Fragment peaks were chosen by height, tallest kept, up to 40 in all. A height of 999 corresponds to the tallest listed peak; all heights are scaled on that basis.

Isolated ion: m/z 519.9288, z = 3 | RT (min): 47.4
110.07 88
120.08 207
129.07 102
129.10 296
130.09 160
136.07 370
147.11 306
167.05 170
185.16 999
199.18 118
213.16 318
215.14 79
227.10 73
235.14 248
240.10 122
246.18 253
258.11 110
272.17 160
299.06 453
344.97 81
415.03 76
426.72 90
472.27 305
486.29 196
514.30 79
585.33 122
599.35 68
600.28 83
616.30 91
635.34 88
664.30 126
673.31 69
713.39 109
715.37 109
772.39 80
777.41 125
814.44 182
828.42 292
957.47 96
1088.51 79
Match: VIEQMGQHYPEVK
Estimated confidence: 0.99
Mods: none; Formula: C69H108N18O21S; Mass error: -0.7 ppm; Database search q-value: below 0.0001; Protein's organism: Sparus aurata; Observed mass: 1556.765 Da
Peak labels: imm. H (110.07), y1-H2O+ (129.10), y1-NH3+ (130.09), imm. Y (136.07), y1+ (147.11), a2+ (185.16), b2+ (213.16), internal PE (227.10), internal EQ-H2O (240.10), y2+ (246.18), internal EQ (258.11), y4+ (472.27), y10-NH3++ (600.28), y5+ (635.34), y11-H2O++ (664.30), y11++ (673.31), y6+ (772.39), y8+ (957.47), y9+ (1088.51)

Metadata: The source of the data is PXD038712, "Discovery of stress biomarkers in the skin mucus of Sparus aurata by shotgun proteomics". The sample was obtained from Sparus aurata. Conditions of this sample: material: skin mucus; treatment: hypoxia. Digested with trypsin. Run on Q Exactive.